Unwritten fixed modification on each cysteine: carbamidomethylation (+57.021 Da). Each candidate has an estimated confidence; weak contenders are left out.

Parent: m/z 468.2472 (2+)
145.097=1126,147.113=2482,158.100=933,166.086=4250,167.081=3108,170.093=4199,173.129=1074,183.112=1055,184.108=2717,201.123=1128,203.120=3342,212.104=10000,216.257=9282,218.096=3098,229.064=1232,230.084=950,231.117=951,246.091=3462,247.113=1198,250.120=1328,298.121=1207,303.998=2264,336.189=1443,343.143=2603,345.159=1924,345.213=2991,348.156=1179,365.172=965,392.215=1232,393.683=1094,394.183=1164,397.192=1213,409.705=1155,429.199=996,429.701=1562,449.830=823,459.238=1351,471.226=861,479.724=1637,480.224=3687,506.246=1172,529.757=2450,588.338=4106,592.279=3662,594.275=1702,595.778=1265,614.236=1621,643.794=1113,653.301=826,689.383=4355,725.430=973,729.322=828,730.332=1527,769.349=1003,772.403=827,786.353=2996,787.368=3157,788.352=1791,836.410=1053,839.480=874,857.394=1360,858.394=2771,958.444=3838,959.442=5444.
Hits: {"VM[+15.9949]TPVTSGK": "90%"}
PTMs: oxidation on M2
Calculated mass: 934.4794 Da
Error: +0.5 ppm
Matched intensity: 15%
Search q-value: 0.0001
Protein: Dihydropyrimidinase-related protein 2 (dpysl2a, A0A8M1RM42)
Protein positions: 513-521
Protein's organism: Danio rerio
Fragment matches: {"y1": 147.113, "b2-CH4SO": 183.112, "b2": 247.113, "y7-H2O^2": 336.189, "b3": 348.156, "y4": 392.215, "y8-H2O^2": 409.705, "p-H2O^2": 459.238, "y6": 588.338, "y7": 689.383, "y8": 836.410}

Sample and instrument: Organism(s): Danio rerio. Conditions of this sample: material: photoreceptor outer segments (retina); genotype: bbs1 knockout; time: adult, 5 months; extract: sucrose gradient enriched outer segments. Enzyme: trypsin. MS instrument: Q Exactive HF | fragmentation: HCD.